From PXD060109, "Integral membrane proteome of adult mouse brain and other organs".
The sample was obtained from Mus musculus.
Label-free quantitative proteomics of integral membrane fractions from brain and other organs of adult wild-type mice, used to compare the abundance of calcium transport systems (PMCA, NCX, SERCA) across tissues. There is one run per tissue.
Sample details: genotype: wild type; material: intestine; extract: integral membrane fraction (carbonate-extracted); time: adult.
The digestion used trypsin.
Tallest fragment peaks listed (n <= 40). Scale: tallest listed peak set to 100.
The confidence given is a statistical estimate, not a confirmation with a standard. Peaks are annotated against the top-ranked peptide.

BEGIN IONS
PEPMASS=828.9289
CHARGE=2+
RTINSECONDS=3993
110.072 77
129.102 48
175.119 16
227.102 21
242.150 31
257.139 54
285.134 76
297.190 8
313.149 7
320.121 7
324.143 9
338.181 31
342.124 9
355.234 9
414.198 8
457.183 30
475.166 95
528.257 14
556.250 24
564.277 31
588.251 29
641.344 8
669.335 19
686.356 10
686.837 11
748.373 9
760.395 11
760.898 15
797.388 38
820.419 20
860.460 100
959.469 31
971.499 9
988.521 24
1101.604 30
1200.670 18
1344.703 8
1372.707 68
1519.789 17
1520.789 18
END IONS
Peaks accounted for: y1 at 175.119 | y2 at 338.181 | y4 at 564.277 | y7 at 860.460 | y8 at 988.521 | y9 at 1101.604 | y10 at 1200.670 | y13 at 1519.789 | y13++ at 760.395 | b2 at 285.134 | b4 at 457.183 | b5 at 556.250 | b6 at 669.335 | b7 at 797.388 | y8-NH3 at 971.499 | b3-H2O at 324.143 | a2 at 257.139 | a5 at 528.257 | a6 at 641.344 | precursor-NH3++ at 820.419 | int. PE at 227.102 | int. LQ at 242.150 | int. PAK at 297.190 | int. FGD at 320.121 | Imm-H at 110.072 | y13++ M+1 at 760.898 | y13 M+1 at 1520.789
Proposed sequence: HFGDVLQPAKPEYR
How sure: very strong, 99%
Formula: C76H113N21O21
Calculated mass: 1655.8420 Da
Bonds covered: 9 of 13
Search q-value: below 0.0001
Organism: Mus musculus
Stretches of unproven order: G3-D4, P8-K10, P11-E12